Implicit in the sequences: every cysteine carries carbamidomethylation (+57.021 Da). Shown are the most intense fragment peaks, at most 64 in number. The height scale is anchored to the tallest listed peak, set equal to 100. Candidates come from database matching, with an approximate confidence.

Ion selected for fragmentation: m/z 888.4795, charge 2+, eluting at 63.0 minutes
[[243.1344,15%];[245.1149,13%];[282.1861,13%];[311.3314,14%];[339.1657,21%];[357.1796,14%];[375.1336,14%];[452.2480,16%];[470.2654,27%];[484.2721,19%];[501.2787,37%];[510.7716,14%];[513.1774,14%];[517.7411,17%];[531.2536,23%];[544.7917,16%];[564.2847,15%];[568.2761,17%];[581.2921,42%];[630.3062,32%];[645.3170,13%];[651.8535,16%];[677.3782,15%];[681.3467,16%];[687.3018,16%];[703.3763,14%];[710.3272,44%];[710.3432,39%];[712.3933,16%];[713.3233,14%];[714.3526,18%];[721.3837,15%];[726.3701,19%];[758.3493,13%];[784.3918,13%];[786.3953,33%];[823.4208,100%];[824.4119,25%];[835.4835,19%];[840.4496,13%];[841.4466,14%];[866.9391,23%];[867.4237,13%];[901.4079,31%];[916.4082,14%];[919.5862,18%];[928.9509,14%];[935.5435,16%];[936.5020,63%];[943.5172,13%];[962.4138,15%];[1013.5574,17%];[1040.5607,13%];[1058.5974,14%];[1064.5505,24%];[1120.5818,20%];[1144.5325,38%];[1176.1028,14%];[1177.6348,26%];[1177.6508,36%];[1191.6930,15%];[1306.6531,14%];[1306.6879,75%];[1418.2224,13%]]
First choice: ENLIELQLLEFCVR
Confidence: 99%
Calculated monoisotopic mass: 1774.9288 Da
Share of listed intensity explained: 36%
Backbone bonds with an ion: 8 of 13
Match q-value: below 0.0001
Precursor neutral mass: 1774.944 Da
Order not fixed by the main ion series: E1-L3, F11-R14
Fragment assignments: [(339.17, "b3-H2O"), (357.18, "b3"), (452.25, "b4-H2O"), (470.27, "b4"), (581.29, "y4"), (710.33, "y5"), (712.39, "b6"), (823.42, "y6"), (840.45, "b7"), (936.50, "y7"), (1064.55, "y8"), (1177.63, "y9"), (1177.65, "b10-H2O"), (1306.69, "y10")]

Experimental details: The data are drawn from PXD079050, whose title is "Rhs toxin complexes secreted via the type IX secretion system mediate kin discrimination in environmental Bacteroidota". The biological material was derived from Chryseobacterium nematophagum. The protease used was trypsin. Analysis was carried out on timsTOF HT.